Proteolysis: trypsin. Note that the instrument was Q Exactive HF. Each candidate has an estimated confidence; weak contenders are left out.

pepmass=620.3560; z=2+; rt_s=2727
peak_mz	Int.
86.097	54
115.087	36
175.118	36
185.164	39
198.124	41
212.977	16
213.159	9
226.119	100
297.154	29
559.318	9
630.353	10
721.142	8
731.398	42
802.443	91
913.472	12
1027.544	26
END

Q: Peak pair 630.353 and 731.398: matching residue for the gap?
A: The residue mass of threonine (T) is 101.048, which matches the gap of 101.045.

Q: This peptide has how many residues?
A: A total of 12 residues.

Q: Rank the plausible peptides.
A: IVPQATAGVVER, probability 0.99

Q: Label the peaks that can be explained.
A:
86.097 imm. L/I
175.118 y1
185.164 a2
198.124 int PQ-CO
213.159 b2
226.119 int PQ
297.154 int PQA
559.318 y5
630.353 y6
731.398 y7
802.443 y8
913.472 y9-NH3
1027.544 y10

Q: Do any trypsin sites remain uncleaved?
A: No missed sites.

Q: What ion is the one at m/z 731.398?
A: The annotation at m/z 731.398 is y7, which stands for the last 7 residues (TAGVVER), charge 1+.

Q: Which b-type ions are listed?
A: b2.